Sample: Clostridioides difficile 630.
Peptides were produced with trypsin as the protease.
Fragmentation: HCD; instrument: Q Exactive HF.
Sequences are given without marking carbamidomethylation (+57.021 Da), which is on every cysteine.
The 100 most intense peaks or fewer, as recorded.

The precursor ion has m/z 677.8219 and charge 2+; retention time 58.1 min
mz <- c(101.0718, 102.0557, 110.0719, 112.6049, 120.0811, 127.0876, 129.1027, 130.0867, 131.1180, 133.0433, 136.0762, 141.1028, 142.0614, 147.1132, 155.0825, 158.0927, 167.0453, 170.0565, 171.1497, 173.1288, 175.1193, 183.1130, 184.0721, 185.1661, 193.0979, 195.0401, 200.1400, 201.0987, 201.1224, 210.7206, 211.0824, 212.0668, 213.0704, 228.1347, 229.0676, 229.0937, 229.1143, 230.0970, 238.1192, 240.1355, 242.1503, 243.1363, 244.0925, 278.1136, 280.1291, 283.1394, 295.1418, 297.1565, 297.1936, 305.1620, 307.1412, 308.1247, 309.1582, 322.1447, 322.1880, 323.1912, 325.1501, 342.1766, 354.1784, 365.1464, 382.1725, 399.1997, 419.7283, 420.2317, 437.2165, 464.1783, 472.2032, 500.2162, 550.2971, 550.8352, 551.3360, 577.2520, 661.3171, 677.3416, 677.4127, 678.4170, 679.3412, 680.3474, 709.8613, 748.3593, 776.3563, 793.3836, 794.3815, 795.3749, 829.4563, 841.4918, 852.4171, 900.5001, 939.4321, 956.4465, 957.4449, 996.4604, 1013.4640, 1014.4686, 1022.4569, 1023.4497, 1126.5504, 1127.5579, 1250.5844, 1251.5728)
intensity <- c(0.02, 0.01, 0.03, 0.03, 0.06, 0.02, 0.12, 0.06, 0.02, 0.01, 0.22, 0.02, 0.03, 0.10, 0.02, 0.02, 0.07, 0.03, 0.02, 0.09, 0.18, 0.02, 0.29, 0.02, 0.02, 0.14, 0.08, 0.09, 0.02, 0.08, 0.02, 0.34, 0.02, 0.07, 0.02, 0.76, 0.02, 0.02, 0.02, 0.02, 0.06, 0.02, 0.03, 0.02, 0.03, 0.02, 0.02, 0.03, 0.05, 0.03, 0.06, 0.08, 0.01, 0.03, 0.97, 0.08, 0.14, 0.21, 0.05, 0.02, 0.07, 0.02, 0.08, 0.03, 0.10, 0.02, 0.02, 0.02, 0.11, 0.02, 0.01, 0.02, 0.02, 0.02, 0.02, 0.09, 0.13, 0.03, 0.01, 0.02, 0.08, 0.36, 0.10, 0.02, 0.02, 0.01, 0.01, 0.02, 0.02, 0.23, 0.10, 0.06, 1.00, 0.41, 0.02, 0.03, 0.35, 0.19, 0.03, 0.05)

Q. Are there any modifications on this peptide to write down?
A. The answer is no.

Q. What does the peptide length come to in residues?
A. Residue count: 11.

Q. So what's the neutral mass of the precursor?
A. Neutral mass: 1353.629 Da; formula: (m/z − 1.00728) × 2.

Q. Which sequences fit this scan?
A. NNLGYNEIDFR 99%

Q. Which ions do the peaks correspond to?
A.
175.12 → y1 +R
322.19 → y2 +F
437.22 → y3 +D
550.30 → y4 +I
793.38 → y6 +NE
956.45 → y7 +Y
1013.46 → y8 +G
1126.55 → y9 +L
229.09 → b2 +NN
342.18 → b3 +L
399.20 → b4 +G
158.09 → y1-NH3
305.16 → y2-NH3
776.36 → y6-NH3
939.43 → y7-NH3
211.08 → b2-H2O
212.07 → b2-NH3
325.15 → b3-NH3
382.17 → b4-NH3
201.10 → a2
200.14 → internal-NL-CO
228.13 → internal-NL
243.14 → internal-EI
244.09 → internal-NE
278.11 → internal-YN
464.18 → internal-GYNE
472.20 → internal-NEID
102.06 → Imm-E
120.08 → Imm-F
136.08 → Imm-Y
213.07 → b2-NH3 iso1
230.10 → b2 iso1
323.19 → y2 iso1
794.38 → y6 iso1
957.44 → y7 iso1
1014.47 → y8 iso1
1127.56 → y9 iso1

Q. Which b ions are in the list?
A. b2, b3 and b4.

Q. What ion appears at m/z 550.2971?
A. The identity of the m/z 550.2971 peak is y4: the last 4 residues (IDFR), charge 1+.

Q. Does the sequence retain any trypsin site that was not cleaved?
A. Count: 0.

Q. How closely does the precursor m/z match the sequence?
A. The error is -1.5 ppm, given a calculated m/z of 677.8229.